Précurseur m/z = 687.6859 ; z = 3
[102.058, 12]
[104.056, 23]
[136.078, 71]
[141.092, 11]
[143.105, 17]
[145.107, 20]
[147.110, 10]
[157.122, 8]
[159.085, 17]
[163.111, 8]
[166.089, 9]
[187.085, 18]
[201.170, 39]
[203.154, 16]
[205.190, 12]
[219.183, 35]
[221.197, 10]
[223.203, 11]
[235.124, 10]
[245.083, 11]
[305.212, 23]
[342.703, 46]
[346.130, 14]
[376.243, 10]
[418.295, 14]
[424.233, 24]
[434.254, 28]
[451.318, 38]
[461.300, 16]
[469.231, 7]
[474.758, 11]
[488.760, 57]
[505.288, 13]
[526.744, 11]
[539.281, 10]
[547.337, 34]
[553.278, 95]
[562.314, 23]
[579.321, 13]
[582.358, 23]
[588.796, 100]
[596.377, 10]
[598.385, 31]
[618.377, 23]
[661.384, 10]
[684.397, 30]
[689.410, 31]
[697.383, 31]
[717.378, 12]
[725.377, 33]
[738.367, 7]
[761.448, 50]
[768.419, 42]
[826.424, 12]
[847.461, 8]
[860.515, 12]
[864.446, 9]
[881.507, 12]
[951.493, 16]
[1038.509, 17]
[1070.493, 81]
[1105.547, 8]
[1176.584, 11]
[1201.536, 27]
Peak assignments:
y2	598.385
y3	761.448
y4	860.515
b1	434.254
b2	505.288
b3	562.314
b4	725.377
b5	826.424
b7	1070.493
b8	1201.536
a4	697.383
whole tag	305.212
Top hit: [iTRAQ8plex]-EAGYTEDMVYK[iTRAQ8plex]F
How sure: confident
Chemical formula: C80[13C]14H141N19[15N]2O28S; Calculated mass: 2060.0386 Da; Precursor error: -1.3 ppm; Explained intensity: 24%; Bonds covered: 9 of 11; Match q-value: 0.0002; Neutral mass: 2060.036 Da

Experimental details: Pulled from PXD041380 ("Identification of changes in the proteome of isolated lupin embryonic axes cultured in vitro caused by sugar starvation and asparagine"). Species listed for the study: Lupinus albus and Lupinus mutabilis. Sample conditions: material: embryonic axes; time: 96 h in vitro culture; medium: Heller medium. Digestion was done with trypsin. Instrument used: Q Exactive.